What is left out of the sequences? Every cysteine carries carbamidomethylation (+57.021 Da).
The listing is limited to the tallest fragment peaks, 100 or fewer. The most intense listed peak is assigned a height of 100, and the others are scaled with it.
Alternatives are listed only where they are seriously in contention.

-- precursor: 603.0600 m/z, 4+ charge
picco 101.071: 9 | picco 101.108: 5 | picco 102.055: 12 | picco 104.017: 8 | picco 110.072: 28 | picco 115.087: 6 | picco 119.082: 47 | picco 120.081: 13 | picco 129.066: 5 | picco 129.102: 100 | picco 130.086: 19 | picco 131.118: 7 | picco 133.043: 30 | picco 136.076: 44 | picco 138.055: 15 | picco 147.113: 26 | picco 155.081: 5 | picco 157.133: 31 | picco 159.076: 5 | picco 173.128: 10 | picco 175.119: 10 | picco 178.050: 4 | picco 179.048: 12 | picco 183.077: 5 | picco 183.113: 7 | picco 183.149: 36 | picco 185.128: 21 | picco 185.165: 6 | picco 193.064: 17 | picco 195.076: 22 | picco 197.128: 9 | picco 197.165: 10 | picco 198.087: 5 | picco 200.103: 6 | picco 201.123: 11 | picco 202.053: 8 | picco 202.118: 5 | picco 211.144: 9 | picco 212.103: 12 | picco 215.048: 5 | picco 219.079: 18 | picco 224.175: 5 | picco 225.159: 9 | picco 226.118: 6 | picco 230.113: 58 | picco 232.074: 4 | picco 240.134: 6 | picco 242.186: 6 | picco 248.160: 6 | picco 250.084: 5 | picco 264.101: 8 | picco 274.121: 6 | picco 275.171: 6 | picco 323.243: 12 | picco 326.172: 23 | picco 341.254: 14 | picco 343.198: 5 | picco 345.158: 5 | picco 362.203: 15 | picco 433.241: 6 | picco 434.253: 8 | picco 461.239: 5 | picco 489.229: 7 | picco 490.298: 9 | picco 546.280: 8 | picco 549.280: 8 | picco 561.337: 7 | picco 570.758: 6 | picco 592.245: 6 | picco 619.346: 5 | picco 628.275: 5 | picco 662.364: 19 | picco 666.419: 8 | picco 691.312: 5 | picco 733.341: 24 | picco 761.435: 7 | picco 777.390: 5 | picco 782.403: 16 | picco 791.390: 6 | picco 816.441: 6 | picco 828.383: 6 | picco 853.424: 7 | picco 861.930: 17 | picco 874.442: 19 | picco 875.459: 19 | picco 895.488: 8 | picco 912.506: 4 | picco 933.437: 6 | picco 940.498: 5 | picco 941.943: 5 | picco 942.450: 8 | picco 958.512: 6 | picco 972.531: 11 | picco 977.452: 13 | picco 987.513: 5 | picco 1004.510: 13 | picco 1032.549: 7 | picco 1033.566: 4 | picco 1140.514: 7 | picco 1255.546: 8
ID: TQIAICPNNHEVHIYEKSGAK
How sure: probable
Modifications: only the fixed ones
Formula: C104H165N31O33S
Calculated mass: 2408.1907 Da
Precursor error: +8.4 ppm
Bonds covered: 12 of 20
Protein match: Actin-related protein 2/3 complex subunit 1B (ARPC1B, O15143)
Protein's organism: Homo sapiens
Stretches of unproven order: T1-Q2, A4-I5, P7-V12, G19-A20
Peak labels:
y1: 147.11
y3: 275.17
y4: 362.20
y5: 490.30
y6: 619.35
y7: 782.40
y8: 895.49
y9: 1032.55
y15^2+: 861.93
y16^2+: 941.94
b2: 230.11
b3: 343.20
y1-18: 129.10
y1-17: 130.09
y2-17: 201.12
y15-17^2+: 853.42
y16-17^2+: 933.44
b2-18: 212.10
b3-17: 326.17
a2: 202.12
int(AIC): 345.16
int(PNNHE): 592.25
int(PNNHEV): 691.31
Q immonium: 101.07
K immonium: 101.11
E immonium: 102.06
H immonium: 110.07
C(cam) immonium: 133.04
Y immonium: 136.08
y16^2+ iso1: 942.45

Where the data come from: The sample was taken from Homo sapiens. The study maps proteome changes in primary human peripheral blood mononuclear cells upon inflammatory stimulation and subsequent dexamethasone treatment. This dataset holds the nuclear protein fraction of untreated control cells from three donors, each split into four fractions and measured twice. Sample details: material: peripheral blood mononuclear cells; treatment: untreated control; extract: nuclear proteins; method: Q Exactive LC-MS/MS. The digesting enzyme was trypsin. The experiment used HCD for fragmentation.